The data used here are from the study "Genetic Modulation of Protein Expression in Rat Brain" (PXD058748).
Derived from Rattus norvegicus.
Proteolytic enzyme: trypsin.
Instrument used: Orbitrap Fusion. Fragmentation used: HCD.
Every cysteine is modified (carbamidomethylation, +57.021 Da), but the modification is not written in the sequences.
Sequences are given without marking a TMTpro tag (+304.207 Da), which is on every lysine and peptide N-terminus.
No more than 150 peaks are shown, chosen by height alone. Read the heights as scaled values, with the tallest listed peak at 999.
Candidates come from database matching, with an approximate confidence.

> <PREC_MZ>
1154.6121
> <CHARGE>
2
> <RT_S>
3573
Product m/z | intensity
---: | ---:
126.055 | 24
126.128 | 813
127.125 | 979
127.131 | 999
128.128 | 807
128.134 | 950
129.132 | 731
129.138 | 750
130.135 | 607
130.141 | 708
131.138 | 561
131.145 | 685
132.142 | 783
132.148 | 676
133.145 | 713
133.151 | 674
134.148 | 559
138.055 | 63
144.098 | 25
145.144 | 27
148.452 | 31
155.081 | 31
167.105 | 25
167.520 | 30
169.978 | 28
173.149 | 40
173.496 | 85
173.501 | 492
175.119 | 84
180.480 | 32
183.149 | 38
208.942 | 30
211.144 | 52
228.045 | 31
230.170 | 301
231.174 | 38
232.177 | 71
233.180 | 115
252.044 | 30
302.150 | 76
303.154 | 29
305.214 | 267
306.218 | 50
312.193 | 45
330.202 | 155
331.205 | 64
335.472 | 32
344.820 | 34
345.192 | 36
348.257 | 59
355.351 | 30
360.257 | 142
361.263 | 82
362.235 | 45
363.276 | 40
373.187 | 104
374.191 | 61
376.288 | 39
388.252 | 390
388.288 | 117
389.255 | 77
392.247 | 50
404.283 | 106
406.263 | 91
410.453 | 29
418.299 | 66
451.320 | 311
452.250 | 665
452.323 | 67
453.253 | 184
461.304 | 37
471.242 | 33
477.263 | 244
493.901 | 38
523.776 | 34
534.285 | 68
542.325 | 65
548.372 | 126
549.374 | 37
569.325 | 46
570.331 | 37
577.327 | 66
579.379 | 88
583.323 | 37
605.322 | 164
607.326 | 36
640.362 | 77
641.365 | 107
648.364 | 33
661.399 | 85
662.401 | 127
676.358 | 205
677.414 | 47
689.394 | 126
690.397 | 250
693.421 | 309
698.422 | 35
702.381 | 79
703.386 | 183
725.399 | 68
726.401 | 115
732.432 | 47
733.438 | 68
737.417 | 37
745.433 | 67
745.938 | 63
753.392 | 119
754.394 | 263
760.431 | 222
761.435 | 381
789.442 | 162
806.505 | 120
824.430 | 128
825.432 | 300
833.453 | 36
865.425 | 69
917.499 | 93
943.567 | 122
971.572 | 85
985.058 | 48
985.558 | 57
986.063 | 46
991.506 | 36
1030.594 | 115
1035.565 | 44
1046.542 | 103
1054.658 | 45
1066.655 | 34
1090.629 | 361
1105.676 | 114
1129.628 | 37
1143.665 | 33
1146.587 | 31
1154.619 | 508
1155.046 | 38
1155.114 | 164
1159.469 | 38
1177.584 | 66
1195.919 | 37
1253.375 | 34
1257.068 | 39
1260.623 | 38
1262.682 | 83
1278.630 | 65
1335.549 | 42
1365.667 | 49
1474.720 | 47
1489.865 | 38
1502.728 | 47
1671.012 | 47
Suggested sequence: GDGAALQEMTSHINQK (99%)
Calculated monoisotopic mass: 2307.2138 Da | Explained intensity: 63% | Backbone bonds with an ion: 15 of 15 | Neutral mass: 2307.210 Da
Fragment annotation: 127.131 [tag reporter]; 127.125 [tag reporter]; 128.134 [tag reporter]; 126.128 [tag reporter]; 128.128 [tag reporter]; 132.142 [tag reporter]; 129.138 [tag reporter]; 129.132 [tag reporter]; 133.145 [tag reporter]; 130.141 [tag reporter]; 131.145 [tag reporter]; 132.148 [tag reporter]; 133.151 [tag reporter]; 130.135 [tag reporter]; 131.138 [tag reporter]; 134.148 [tag reporter]; 1154.619 [precursor(2+)]; 451.320 [y1]; 693.421 [y3]; 305.214 [whole tag]; 477.263 [b2]; 676.358 [b5]; 1155.114 [precursor(2+)+i]; 605.322 [b4]; 789.442 [b6]; 943.567 [y5]; 806.505 [y4]; 1030.594 [y6]; 1046.542 [b8]; 917.499 [b7]; 579.379 [y2]; 1262.682 [y8]; 865.425 [b14(2+)]; 534.285 [b3]; 452.323 [y1+i]; 577.327 [a4]; 1177.584 [b9]; 1278.630 [b10]; 306.218 [whole tag+i]; 1365.667 [b11]; 1474.720 [a12]; 1502.728 [b12]; 362.235 [b1]; 1260.623 [b10-18]; 648.364 [a5]